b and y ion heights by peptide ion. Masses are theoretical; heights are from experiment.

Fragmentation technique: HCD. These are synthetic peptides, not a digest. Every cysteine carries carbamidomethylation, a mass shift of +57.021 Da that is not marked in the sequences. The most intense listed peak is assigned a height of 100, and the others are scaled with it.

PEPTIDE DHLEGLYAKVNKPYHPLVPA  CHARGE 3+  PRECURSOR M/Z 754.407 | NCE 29
• 187.108 [100.0] y_2
• 253.093 [52.0] b_2
• 286.176 [9.0] y_3
• 366.177 [24.0] b_3
• 495.220 [9.0] b_4
• 496.313 [3.0] y_5
• 552.241 [5.0] b_5
• 563.798 [4.0] b_10++
• 684.867 [2.0] b_12++
• 733.394 [3.0] b_13++
• 828.389 [7.0] b_7
• 855.490 [11.0] y_15++
• 883.455 [19.0] b_15++
• 893.488 [4.0] y_8
• 899.426 [9.0] b_8
• 948.523 [5.0] y_17++
• 988.523 [9.0] b_17++
• 1005.065 [4.0] y_18++
• 1021.583 [3.0] y_9
• 1027.521 [3.0] b_9
• 1038.057 [28.0] b_18++

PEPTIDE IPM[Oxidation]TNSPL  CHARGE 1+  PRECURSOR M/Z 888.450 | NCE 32
• 211.144 [32.0] b_2
• 229.155 [71.0] y_2
• 316.187 [25.0] y_3
• 358.180 [18.0] b_3
• 459.227 [26.0] b_4
• 531.277 [11.0] y_5
• 573.270 [34.0] b_5
• 660.302 [100.0] b_6
• 757.355 [15.0] b_7
• 775.365 [98.0] y_7

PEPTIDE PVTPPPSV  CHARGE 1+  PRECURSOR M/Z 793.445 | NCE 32
• 197.128 [2.0] b_2
• 205.118 [1.0] y_2
• 298.176 [3.0] b_3
• 302.171 [14.0] y_3
• 395.229 [2.0] b_4
• 399.224 [60.0] y_4
• 492.282 [1.0] b_5
• 496.277 [100.0] y_5
• 597.324 [8.0] y_6

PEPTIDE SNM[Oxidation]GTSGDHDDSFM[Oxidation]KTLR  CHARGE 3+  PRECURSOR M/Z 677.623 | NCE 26
• 175.119 [2.0] y_1
• 202.082 [18.0] b_2
• 349.118 [11.0] b_3
• 389.251 [4.0] y_3
• 406.139 [2.0] b_4
• 449.744 [13.0] y_7++
• 507.187 [2.0] b_5
• 507.258 [6.0] y_8++
• 517.346 [2.0] y_4
• 564.771 [2.0] y_9++
• 633.301 [15.0] y_10++
• 664.381 [3.0] y_5
• 690.814 [5.0] y_11++
• 719.325 [18.0] y_12++
• 762.841 [42.0] y_13++
• 811.449 [2.0] y_6
• 813.365 [17.0] y_14++
• 841.876 [100.0] y_15++
• 898.482 [4.0] y_7
• 915.393 [48.0] y_16++
• 1013.508 [2.0] y_8
• 1018.353 [2.0] b_10
• 1128.535 [2.0] y_9
• 1133.380 [3.0] b_11

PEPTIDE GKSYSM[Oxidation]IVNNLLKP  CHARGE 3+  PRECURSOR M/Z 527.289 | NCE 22
• 116.071 [100.0] y_1
• 186.124 [13.6] b_2
• 244.166 [50.0] y_2
• 335.647 [13.6] b_6++
• 349.713 [4.5] y_6++
• 357.250 [18.2] y_3
• 392.189 [18.2] b_7++
• 436.219 [4.5] b_4
• 441.723 [31.8] b_8++
• 470.334 [9.1] y_4
• 555.766 [18.2] b_10++
• 584.377 [18.2] y_5
• 612.308 [36.4] b_11++
• 668.850 [31.8] b_12++
• 670.286 [40.9] b_6
• 697.871 [13.6] y_12++
• 698.420 [95.5] y_6
• 732.898 [27.3] b_13++
• 783.371 [54.6] b_7
• 797.488 [22.7] y_7
• 882.439 [13.6] b_8
• 1223.609 [9.1] b_11
• 1336.693 [22.7] b_12

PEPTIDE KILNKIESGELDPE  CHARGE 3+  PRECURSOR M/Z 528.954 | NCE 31
• 148.060 [4.0] y_1
• 242.186 [4.0] b_2
• 245.113 [100.0] y_2
• 355.270 [3.0] b_3
• 360.140 [3.0] y_3
• 469.313 [3.0] b_4
• 556.819 [10.0] b_10++
• 597.408 [2.0] b_5
• 613.361 [6.0] b_11++
• 670.875 [42.0] b_12++
• 710.492 [2.0] b_6
• 839.535 [3.0] b_7
• 1112.631 [2.0] b_10

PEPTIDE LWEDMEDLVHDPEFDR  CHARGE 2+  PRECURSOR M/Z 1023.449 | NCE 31
• 175.119 [15.0] y_1
• 290.146 [1.0] y_2
• 300.171 [16.0] b_2
• 429.213 [4.0] b_3
• 437.214 [8.0] y_3
• 544.240 [8.0] b_4
• 564.278 [1.0] y_9++
• 663.310 [100.0] y_5
• 675.281 [3.0] b_5
• 751.833 [8.0] y_12++
• 778.337 [21.0] y_6
• 804.323 [2.0] b_6
• 809.346 [9.0] y_13++
• 873.867 [11.0] y_14++
• 915.396 [42.0] y_7
• 919.350 [10.0] b_7
• 966.907 [7.0] y_15++
• 1014.464 [24.0] y_8
• 1032.434 [5.0] b_8
• 1127.548 [12.0] y_9
• 1131.503 [3.0] b_9
• 1242.575 [14.0] y_10
• 1268.562 [5.0] b_10
• 1371.618 [6.0] y_11
• 1383.589 [18.0] b_11
• 1502.658 [3.0] y_12
• 1617.685 [1.0] y_13
• 1746.728 [3.0] y_14

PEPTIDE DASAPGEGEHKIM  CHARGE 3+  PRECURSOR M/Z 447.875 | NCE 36
• 150.058 [14.0] y_1
• 187.071 [43.0] b_2
• 263.142 [15.0] y_2
• 264.652 [1.0] y_4++
• 274.103 [11.0] b_3
• 357.684 [2.0] y_6++
• 391.237 [9.0] y_3
• 422.205 [2.0] y_7++
• 442.193 [2.0] b_5
• 450.716 [9.0] y_8++
• 499.242 [100.0] y_9++
• 528.296 [7.0] y_4
• 534.761 [6.0] y_10++
• 578.277 [2.0] y_11++
• 714.360 [5.0] y_6
• 843.403 [2.0] y_7
• 900.424 [11.0] y_8
• 997.477 [6.0] y_9

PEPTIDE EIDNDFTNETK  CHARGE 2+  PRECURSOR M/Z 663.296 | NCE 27
• 147.113 [10.0] y_1
• 243.134 [15.0] b_2
• 248.160 [27.0] y_2
• 358.161 [2.0] b_3
• 377.203 [9.0] y_3
• 484.720 [2.0] y_8++
• 491.246 [25.0] y_4
• 542.233 [3.0] y_9++
• 587.231 [3.0] b_5
• 592.294 [52.0] y_5
• 598.775 [3.0] y_10++
• 734.299 [1.0] b_6
• 739.362 [50.0] y_6
• 854.389 [38.0] y_7
• 968.432 [30.0] y_8
• 1083.459 [100.0] y_9
• 1196.543 [1.0] y_10